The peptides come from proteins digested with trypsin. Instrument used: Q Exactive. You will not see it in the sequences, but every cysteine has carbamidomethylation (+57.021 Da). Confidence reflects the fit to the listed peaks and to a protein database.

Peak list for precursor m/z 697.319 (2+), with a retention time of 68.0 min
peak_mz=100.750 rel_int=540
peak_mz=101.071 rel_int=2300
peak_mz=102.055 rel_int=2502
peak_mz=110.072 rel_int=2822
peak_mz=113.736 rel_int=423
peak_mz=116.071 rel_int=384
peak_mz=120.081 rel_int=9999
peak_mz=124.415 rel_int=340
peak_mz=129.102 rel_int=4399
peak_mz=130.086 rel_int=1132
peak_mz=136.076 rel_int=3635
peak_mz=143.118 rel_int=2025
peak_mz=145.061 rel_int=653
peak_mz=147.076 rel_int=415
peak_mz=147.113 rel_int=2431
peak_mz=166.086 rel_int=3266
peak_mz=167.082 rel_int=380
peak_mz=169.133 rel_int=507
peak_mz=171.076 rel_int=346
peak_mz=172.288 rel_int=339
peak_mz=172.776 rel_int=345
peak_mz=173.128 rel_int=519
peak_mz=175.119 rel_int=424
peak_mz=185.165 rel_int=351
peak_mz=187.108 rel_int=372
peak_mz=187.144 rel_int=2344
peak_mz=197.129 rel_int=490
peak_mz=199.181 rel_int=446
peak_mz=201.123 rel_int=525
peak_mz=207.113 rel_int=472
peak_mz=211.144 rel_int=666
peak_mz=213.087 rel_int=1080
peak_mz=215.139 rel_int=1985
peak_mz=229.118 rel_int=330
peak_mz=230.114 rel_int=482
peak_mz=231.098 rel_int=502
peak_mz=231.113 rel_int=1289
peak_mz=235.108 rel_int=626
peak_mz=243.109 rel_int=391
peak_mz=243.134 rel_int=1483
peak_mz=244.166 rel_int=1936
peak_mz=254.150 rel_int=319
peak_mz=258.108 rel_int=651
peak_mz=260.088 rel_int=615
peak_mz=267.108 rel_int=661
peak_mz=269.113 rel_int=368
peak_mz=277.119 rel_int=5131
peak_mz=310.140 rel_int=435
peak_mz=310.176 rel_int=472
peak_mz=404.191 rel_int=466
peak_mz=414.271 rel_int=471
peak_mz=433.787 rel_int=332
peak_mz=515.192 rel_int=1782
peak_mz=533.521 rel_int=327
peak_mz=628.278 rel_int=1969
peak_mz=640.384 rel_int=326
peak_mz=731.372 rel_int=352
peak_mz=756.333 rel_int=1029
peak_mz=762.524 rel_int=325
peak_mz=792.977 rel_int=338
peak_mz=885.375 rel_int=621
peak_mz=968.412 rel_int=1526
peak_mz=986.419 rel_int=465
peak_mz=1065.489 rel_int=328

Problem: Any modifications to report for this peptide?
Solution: Yes. Modification list: oxidation on M2.

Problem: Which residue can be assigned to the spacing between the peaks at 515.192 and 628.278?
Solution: The interval measures 113.086 and matches leucine or isoleucine (L/I), residue mass 113.084.

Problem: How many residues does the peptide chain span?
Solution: Residue count: 11.

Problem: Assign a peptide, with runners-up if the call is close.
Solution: TM(ox)HEIQETLEF [very strong]

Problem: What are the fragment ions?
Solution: 101.071 is imm(Q), 102.055 is imm(E), 110.072 is imm(H), 120.081 is imm(F), 166.086 is y1, 277.119 is y2-H2O, 515.192 is b4, 628.278 is b5, 756.333 is b6, 885.375 is b7, 968.412 is b8-H2O, 986.419 is b8